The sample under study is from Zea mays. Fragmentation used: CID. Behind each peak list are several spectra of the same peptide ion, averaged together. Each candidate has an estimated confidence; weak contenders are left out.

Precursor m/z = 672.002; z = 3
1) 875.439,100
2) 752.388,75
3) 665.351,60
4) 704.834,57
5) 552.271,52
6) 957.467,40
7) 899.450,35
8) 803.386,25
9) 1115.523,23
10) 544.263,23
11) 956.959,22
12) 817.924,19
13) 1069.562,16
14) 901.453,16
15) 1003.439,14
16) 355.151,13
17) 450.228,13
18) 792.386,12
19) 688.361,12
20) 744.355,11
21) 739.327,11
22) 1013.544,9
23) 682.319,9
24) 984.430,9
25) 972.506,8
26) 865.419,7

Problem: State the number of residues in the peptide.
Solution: Residue count: 17.

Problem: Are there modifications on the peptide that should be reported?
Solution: Yes, the peptide is modified: deamidation on N8.

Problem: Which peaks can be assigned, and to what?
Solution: 552.27 = y4, 665.35 = y5, 752.39 = y6, 899.45 = y7, 450.23 = y7^2, 1069.56 = y9, 704.83 = y12^2, 817.92 = y14^2, 875.44 = y15^2, 956.96 = y16^2, 1115.52 = b10, 984.43 = b9-H2O, 957.47 = y16^2 M+1

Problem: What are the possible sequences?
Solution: TYDLIHSN[Deamidated]GIFSLYQNK (secure, 99%)

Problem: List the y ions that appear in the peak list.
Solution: y4, y5, y6, y7, y9, y12, y14, y15 and y16.